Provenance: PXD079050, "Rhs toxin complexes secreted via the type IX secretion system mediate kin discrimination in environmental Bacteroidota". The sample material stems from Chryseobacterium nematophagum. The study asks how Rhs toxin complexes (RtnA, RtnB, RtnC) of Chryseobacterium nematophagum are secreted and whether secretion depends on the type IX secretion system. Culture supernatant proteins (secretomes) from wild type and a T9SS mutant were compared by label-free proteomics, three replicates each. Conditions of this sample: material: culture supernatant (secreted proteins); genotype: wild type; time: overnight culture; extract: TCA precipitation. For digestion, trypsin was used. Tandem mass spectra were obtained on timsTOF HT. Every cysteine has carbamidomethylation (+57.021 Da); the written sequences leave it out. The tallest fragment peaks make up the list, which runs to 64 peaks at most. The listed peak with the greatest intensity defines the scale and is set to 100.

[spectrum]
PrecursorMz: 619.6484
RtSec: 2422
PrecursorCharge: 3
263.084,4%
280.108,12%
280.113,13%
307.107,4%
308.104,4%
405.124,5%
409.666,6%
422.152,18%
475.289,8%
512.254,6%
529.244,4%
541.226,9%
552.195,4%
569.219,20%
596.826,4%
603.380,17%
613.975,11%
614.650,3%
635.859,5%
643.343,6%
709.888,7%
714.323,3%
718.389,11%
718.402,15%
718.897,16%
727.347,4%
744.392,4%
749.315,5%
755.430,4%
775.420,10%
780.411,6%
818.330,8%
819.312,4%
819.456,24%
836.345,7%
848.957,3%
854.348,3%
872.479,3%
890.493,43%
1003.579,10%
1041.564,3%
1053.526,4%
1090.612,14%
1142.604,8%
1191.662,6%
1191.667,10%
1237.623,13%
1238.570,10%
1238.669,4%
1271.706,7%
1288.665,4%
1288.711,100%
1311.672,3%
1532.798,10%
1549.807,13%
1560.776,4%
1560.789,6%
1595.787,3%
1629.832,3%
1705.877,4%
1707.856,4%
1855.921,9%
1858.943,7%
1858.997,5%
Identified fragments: y12 = 1288.711 | y8 = 890.493 | y7 = 819.456 | b4 = 569.219 | b3 = 422.152 | y5 = 603.380 | y13²⁺ iso1 = 718.897 | y6 = 718.402 | y10 = 1090.612 | y14 = 1549.807 | a2 = 280.113 | precursor-NH3³⁺ = 613.975 | y13²⁺ = 718.389 | y14-NH3 = 1532.798 | y9 = 1003.579 | y14²⁺ = 775.420 | a4 = 541.226 | y4 = 475.289 | b7-H2O = 836.345 | y12-NH3 = 1271.706 | y13-NH3²⁺ = 709.888 | y11 = 1191.662 | b3-NH3 = 405.124 | y12-H2O²⁺ = 635.859 | b6-H2O = 749.315 | b2 = 308.104 | b4-NH3 = 552.195 | b7 = 854.348 | y15²⁺ = 848.957 | y8-H2O = 872.479
Putative peptide: CFNFPTSIATDKNITK
How sure: near certain
Chemical formula: C82H129N21O26S; Calculated mass: 1855.9138 Da; Precursor mass error: +5.1 ppm; Explained intensity: 69%; Bonds covered: 12 of 15; From protein: Uncharacterized protein (D1632_05800, A0A3M7L8V0); Observed mass: 1855.923 Da; Residues the ladder does not order: N13-K16